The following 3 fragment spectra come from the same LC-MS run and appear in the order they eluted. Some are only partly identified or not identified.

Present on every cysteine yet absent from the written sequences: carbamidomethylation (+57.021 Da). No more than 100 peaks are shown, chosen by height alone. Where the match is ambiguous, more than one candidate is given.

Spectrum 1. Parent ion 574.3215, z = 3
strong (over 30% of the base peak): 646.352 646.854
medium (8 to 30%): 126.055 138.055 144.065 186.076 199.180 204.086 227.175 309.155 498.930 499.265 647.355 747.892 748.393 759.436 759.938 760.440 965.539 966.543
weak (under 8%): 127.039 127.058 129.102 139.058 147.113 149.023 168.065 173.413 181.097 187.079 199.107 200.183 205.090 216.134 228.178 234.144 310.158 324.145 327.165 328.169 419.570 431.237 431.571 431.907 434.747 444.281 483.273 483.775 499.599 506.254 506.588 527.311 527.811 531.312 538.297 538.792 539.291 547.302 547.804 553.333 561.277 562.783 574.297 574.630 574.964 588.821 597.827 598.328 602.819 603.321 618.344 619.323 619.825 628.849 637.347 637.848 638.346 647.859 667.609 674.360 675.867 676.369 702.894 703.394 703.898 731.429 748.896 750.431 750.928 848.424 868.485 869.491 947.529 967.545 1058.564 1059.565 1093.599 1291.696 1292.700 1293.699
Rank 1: LLPTQPHLSSPLSK with O-linked sugar of composition HexNAc1 (+203.079 Da) (unlocalised) (probable)
Peak labels: 129.102 y1-H2O, 138.055 oxonium HexNAc fragment, 139.058 oxonium HexNAc fragment 13C, 144.065 oxonium HexNAc fragment, 147.113 y1, 168.065 oxonium HexNAc-2H2O, 181.097 int. PT-H2O, 186.076 oxonium HexNAc-H2O, 187.079 oxonium HexNAc-H2O 13C, 199.107 int. PT, 199.180 a2, 200.183 a2 13C, 204.086 oxonium HexNAc, 205.090 oxonium HexNAc 13C, 216.134 y2-H2O, 227.175 b2, 228.178 b2 13C, 234.144 y2, 309.155 int. PTQ-H2O, 310.158 int. PTQ-H2O 13C, 327.165 int. PTQ, 328.169 int. PTQ 13C, 431.237 y12+++, 431.571 y12+++ 13C, 431.907 y12+++ 13C2, 434.747 y8++, 444.281 y4, 483.273 y9++, 483.775 y9++ 13C, 531.312 y5, 538.297 y10-H2O++, 538.792 y10-NH3++, 539.291 y10-NH3++ 13C, 547.302 y10++, 547.804 y10++ 13C, 561.277 int. PTQPH, 597.827 y11++, 598.328 y11++ 13C, 618.344 y6, 637.347 y12-H2O++, 637.848 y12-H2O++ 13C, 638.346 y12-H2O++ 13C2, 646.352 y12++, 646.854 y12++ 13C, 647.355 y12++ 13C2, 647.859 y12++ 13C3, 674.360 int. PTQPHL, 702.894 y13++, 703.394 y13++ 13C, 703.898 y13++ 13C2, 731.429 y7, 759.436 Y0++, 759.938 Y0++ 13C, 760.440 Y0++ 13C2, 868.485 y8, 869.491 y8 13C, 965.539 y9, 966.543 y9 13C, 967.545 y9 13C2, 1093.599 y10, 1291.696 y12, 1292.700 y12 13C, 1293.699 y12 13C2

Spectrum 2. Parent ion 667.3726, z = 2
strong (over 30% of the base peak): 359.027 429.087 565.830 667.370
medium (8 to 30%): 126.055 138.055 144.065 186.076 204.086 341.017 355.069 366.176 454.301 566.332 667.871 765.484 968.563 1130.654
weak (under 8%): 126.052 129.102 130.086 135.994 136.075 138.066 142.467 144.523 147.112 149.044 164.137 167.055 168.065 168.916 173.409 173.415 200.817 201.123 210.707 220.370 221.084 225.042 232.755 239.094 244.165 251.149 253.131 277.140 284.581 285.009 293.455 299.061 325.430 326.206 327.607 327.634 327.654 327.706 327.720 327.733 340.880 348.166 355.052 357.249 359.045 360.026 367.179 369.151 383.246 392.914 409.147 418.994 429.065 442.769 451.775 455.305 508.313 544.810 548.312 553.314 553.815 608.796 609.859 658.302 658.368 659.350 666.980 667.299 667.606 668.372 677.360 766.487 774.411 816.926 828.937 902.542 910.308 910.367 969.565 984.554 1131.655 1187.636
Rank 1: DLHPT[Glycan:O-HexNAc1]LPPLK (probable)
Peak labels: 129.102 y1-H2O, 130.086 y1-NH3, 138.055 oxonium HexNAc fragment, 144.065 oxonium HexNAc fragment, 147.112 y1, 168.065 oxonium HexNAc-2H2O, 186.076 oxonium HexNAc-H2O, 201.123 a2, 204.086 oxonium HexNAc, 251.149 int. LH, 326.206 y6-NH3++, 348.166 b3-H2O, 357.249 y3, 366.176 b3, 367.179 b3 13C, 383.246 y7++, 442.769 y8-H2O++, 451.775 y8++, 454.301 y4, 455.305 y4 13C, 508.313 y9++, 565.830 Y0++, 566.332 Y0++ 13C, 659.350 b6-H2O, 667.370 precursor++, 667.871 precursor++ 13C, 668.372 precursor++ 13C2, 677.360 b6, 765.484 y7, 766.487 y7 13C, 774.411 b7, 902.542 y8, 984.554 b9, 1130.654 Y0, 1131.655 Y0 13C

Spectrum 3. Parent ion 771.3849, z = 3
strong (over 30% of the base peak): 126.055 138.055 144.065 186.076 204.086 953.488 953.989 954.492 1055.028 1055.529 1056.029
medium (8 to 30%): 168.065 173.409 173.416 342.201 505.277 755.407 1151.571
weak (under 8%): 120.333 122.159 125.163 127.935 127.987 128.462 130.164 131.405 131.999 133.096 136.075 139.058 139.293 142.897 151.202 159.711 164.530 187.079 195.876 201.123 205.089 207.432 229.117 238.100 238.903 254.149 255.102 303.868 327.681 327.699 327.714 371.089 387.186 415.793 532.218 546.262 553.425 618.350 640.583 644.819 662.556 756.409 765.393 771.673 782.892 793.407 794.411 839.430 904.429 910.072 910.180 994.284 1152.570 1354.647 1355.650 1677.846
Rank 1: no peptide assigned

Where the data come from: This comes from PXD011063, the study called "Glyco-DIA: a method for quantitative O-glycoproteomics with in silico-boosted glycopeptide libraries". Organism: Homo sapiens. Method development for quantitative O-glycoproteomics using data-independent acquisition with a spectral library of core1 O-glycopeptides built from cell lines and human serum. Serum digested with trypsin after RapiGest, reduction and alkylation; C18 cleanup; neuraminidase desialylation; Jacalin lectin weak affinity chromatography for T/Tn glycopeptides; high-pH fractionation; Orbitrap Fusion HCD DDA. Experimental condition: material: cells; extract: tryptic digest, VVA lectin enrichment (Tn glycopeptides). Digestion was done with trypsin. Spectra were acquired by HCD fragmentation; the instrument was Orbitrap Fusion.